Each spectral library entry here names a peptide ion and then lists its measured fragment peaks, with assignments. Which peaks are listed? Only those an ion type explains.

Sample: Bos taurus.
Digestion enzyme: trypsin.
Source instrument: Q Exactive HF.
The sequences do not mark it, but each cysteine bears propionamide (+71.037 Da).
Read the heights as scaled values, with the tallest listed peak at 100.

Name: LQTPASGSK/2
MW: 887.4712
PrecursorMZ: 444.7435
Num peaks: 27
70.066 10 Imm-P
74.061 3 Imm-T
84.045 8 Imm-Q-NH3
84.081 12 Imm-K-NH3
86.097 100 Imm-L/I
101.071 5 Imm-Q
129.103 21 y1-H2O
130.087 4 y1-NH3
147.113 14 y1
159.076 3 int AS
212.102 3 int QT-H2O
214.154 3 a2
225.123 20 y5^2+
230.113 5 int QT
242.150 41 b2
273.648 10 y6^2+
291.165 6 y3
315.167 6 y7-H2O^2+
343.197 6 b3
378.198 9 y4
379.196 7 y8-H2O^2+
435.736 5 parent-H2O^2+
449.230 5 y5
546.288 35 y6
629.321 7 y7-H2O
647.335 37 y7
758.369 6 y8-NH3
Match confidence: confident

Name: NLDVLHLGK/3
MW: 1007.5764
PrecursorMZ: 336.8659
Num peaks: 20
72.081 25 Imm-V
84.081 48 Imm-K-NH3
86.097 100 Imm-L/I
87.055 23 a1
88.040 21 Imm-D
110.071 27 Imm-H
129.102 44 y1-H2O
130.086 20 y1-NH3
147.113 30 y1
187.108 30 y2-NH3
200.140 30 a2
204.135 13 y2
227.642 12 y4^2+
251.151 13 int LH
284.186 16 y5^2+
317.219 16 y3
333.717 19 y6^2+
391.230 12 y7^2+
454.276 15 y4
567.363 20 y5
Match confidence: confident

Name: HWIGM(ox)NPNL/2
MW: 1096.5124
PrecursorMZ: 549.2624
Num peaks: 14
86.097 100 Imm-L/I
87.056 8 Imm-N
110.071 25 Imm-H
229.119 4 y2-NH3
246.145 7 y2
296.150 8 a2
324.147 18 b2
326.170 12 y3-NH3
343.198 17 y3
419.215 5 b3-H2O
437.227 12 b3
475.200 5 b8-NH3^2+
641.289 11 b5
755.328 27 b6
Match confidence: confident

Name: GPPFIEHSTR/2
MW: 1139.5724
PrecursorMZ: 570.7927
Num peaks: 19
84.044 4 Imm-E-H2O
86.097 15 Imm-L/I
102.056 7 Imm-E
127.087 100 a2
155.081 59 b2
175.119 14 y1
217.133 4 int PF-CO
245.128 5 int PF
252.134 8 b3
363.199 6 y3
371.206 8 a4
399.201 8 b4
493.754 13 y8^2+
500.258 15 y4
542.283 13 y9^2+
629.302 21 y5
742.381 17 y6
889.448 18 y7
986.498 73 y8
Match confidence: confident